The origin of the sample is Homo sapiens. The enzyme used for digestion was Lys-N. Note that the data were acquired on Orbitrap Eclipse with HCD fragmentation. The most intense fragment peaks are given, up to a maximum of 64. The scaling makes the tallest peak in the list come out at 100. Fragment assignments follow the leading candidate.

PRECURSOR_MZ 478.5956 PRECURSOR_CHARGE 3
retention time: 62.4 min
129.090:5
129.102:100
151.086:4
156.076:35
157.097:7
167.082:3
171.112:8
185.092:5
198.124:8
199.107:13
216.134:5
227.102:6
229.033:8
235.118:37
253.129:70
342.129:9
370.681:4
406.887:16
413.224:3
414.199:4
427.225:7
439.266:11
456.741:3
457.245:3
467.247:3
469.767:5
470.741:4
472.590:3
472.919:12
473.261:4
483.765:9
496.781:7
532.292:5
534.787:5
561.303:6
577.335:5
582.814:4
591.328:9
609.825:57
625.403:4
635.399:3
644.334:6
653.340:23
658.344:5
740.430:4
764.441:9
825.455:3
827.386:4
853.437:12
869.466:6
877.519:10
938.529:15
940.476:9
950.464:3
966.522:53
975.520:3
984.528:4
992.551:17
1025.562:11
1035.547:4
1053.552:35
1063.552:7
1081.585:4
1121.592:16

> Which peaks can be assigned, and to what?
156.08 → y1 +H
253.13 → y2 +P
635.40 → y5 +RLL
764.44 → y6 +E
877.52 → y7 +L
439.27 → y7(2+)
992.55 → y8 +D
496.78 → y8(2+)
1121.59 → y9 +E
561.30 → y9(2+)
609.83 → y10(2+) +P
406.89 → y10(3+)
653.34 → y11(2+) +S
216.13 → b2 +KS
157.10 → b3(2+) +P
534.79 → b9(2+)
591.33 → b10(2+) +L
235.12 → y2-H2O
975.52 → y8-NH3
644.33 → y11-H2O(2+)
198.12 → b2-H2O
199.11 → b2-NH3
582.81 → b10-NH3(2+)
472.59 → precursor-H2O(3+)
472.92 → precursor-NH3(3+)
167.08 → internal-SP-H2O
185.09 → internal-SP
227.10 → internal-PE
342.13 → internal-PED

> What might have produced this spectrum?
KSPEDLERLLPH
Confidence in the match: 0.99